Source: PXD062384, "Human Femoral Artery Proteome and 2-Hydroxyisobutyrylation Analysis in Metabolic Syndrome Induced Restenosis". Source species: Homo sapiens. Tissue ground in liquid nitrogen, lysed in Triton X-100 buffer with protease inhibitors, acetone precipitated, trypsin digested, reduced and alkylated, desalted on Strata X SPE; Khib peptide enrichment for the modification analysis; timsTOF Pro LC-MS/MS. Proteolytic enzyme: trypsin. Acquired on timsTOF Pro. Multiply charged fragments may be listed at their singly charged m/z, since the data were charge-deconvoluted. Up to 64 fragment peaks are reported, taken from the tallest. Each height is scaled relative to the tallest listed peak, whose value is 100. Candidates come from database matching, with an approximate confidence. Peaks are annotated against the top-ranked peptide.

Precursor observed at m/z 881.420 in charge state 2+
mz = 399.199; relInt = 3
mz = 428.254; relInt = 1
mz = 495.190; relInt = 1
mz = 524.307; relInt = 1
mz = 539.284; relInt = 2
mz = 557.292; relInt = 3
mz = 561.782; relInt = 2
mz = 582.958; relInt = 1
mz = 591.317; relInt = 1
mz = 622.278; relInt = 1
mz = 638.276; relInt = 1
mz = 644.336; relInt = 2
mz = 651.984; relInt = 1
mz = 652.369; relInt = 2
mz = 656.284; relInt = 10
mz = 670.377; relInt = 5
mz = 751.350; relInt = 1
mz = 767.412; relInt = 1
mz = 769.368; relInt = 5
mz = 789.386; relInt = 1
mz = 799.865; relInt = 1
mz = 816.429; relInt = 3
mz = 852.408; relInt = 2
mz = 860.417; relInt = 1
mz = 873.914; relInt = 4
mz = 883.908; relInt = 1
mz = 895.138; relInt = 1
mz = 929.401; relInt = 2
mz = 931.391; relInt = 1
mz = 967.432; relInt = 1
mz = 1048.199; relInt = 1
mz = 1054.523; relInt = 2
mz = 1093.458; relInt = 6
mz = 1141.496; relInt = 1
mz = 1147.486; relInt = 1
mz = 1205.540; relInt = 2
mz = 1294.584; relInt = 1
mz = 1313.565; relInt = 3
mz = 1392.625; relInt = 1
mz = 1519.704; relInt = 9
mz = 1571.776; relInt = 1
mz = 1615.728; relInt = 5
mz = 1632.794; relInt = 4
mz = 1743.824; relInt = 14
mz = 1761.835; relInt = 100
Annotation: 399.199 = y3 +HDK, 656.284 = y5 +PC[Carbamidomethyl], 769.368 = y6 +L, 929.401 = y7 +C[Carbamidomethyl], 1205.540 = y9 +LY, 1519.704 = y12 +KGE, 1632.794 = y13 +L, 428.254 = b4, 557.292 = b5 +E, 670.377 = b6 +L, 1615.728 = b13, 638.276 = y5-H2O, 751.350 = y6-H2O, 539.284 = b5-H2O, 652.369 = b6-H2O, 1761.835 = precursor
Call: ELKGELYC[Carbamidomethyl]LPC[Carbamidomethyl]HDK
Estimated confidence: 99%
Mods: carbamidomethylation on C8 and carbamidomethylation on C11; Calculated monoisotopic mass: 1760.8226 Da; Matched intensity: 71%; Cleavages seen: 10 of 13; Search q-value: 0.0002; Measured neutral mass: 1760.825 Da; Residues the ladder does not order: K3-G4, P10-C11, H12-D13